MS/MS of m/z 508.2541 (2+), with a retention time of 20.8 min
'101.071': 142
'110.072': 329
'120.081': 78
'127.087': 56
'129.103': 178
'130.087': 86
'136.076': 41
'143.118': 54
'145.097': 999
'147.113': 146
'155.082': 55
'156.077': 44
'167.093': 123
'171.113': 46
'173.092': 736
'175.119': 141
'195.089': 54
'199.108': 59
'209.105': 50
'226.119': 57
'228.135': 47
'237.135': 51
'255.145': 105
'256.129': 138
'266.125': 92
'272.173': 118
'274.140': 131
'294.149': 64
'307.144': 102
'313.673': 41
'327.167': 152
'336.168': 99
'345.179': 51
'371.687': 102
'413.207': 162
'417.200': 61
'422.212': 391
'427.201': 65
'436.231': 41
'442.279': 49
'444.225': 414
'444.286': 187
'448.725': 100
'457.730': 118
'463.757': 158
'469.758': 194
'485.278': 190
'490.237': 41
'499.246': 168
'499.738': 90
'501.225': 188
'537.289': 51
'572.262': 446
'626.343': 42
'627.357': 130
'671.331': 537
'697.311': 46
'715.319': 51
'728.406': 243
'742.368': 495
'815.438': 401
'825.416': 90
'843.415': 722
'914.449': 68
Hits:
1. TATAVAH[Carbamidomethyl]C[Carbamidomethyl]K (prob. 90%)
Molecular formula: C41H70N14O14S
Calculated mass: 1014.4917 Da
Error: +2.0 ppm
Backbone bonds with an ion: 8 of 8
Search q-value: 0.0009
Observed mass: 1014.494 Da
Residues whose order the peaks leave open: none
Fragment annotation:
'101.071': 142 ?
'110.072': 329 imm. H
'120.081': 78 ?
'127.087': 56 ?
'129.103': 178 y1-H2O
'130.087': 86 y1-NH3
'136.076': 41 ?
'143.118': 54 int. AV-CO
'145.097': 999 a2
'147.113': 146 y1
'155.082': 55 b2-H2O
'156.077': 44 ?
'167.093': 123 ?
'171.113': 46 int. AV
'173.092': 736 b2
'175.119': 141 ?
'195.089': 54 ?
'199.108': 59 ?
'209.105': 50 ?
'226.119': 57 ?
'228.135': 47 ?
'237.135': 51 ?
'255.145': 105 ?
'256.129': 138 b3-H2O
'266.125': 92 int. AH[Carbamidomethyl]
'272.173': 118 ?
'274.140': 131 b3
'294.149': 64 ?
'307.144': 102 y2
'313.673': 41 ?
'327.167': 152 b4-H2O
'336.168': 99 y5²⁺
'345.179': 51 b4
'371.687': 102 y6²⁺
'413.207': 162 y7-H2O²⁺
'417.200': 61 ?
'422.212': 391 y7²⁺
'427.201': 65 ?
'436.231': 41 int. AVAH[Carbamidomethyl]
'442.279': 49 ?
'444.225': 414 ?
'444.286': 187 ?
'448.725': 100 y8-H2O²⁺
'457.730': 118 y8²⁺
'463.757': 158 ?
'469.758': 194 ?
'485.278': 190 ?
'490.237': 41 ?
'499.246': 168 parent-H2O²⁺
'499.738': 90 parent-NH3²⁺
'501.225': 188 y3
'537.289': 51 ?
'572.262': 446 y4
'626.343': 42 ?
'627.357': 130 ?
'671.331': 537 y5
'697.311': 46 ?
'715.319': 51 ?
'728.406': 243 ?
'742.368': 495 y6
'815.438': 401 ?
'825.416': 90 ?
'843.415': 722 y7
'914.449': 68 y8

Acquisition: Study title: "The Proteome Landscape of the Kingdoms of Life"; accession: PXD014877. Recorded for this sample: organism: Gallus gallus; fraction: high-pH fraction 7. Proteolytic enzyme: trypsin. MS instrument: Q Exactive | fragmentation: HCD.